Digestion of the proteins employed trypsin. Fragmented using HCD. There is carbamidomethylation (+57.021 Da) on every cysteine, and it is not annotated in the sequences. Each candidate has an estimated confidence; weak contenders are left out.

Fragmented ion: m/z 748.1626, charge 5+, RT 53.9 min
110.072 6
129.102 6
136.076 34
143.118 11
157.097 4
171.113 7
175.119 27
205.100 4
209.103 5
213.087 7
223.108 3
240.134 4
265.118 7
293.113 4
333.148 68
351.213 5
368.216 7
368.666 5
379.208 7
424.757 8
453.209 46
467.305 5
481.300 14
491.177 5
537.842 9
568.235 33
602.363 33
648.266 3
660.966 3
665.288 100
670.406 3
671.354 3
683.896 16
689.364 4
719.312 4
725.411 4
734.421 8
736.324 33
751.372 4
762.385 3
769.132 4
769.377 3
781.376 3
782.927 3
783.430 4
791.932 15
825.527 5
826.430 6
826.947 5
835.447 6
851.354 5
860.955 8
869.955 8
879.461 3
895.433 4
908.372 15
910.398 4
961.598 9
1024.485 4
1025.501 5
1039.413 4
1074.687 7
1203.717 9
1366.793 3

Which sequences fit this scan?
GLAHSIRLLLEYTDSSYEEKKYTMGDAPDYDR (confident, 99%)

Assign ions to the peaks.
ion	m/z
imm H	110.07
imm Y	136.08
a2	143.12
b2	171.11
y1	175.12
internal AH	209.10
internal PD	213.09
internal YT	265.12
internal EY	293.11
y5++	333.15
a4	351.21
b7++	368.22
y6++	368.67
b4	379.21
b8++	424.76
y3	453.21
b9++	481.30
internal PDYD	491.18
b10++	537.84
y4	568.24
b11++	602.36
y5-NH3	648.27
y5	665.29
b12++	683.90
b13-H2O++	725.41
b13++	734.42
y6	736.32
b14-H2O++	782.93
b14-H2O++ 13C	783.43
b14++	791.93
b15++	835.45
y7	851.35
b16-H2O++	869.96
y8	908.37
b9	961.60
y9	1039.41
b10	1074.69
b11	1203.72
b12	1366.79

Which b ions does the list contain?
b2, b4, b7, b8, b9, b10, b11, b12, b13, b14 and b15.

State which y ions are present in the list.
y1, y3, y4, y5, y6, y7, y8 and y9.

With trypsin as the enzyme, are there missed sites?
3, C-terminal to R7, K20 and K21.

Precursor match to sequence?
Theoretical m/z 748.1618; mass error +1.1 ppm.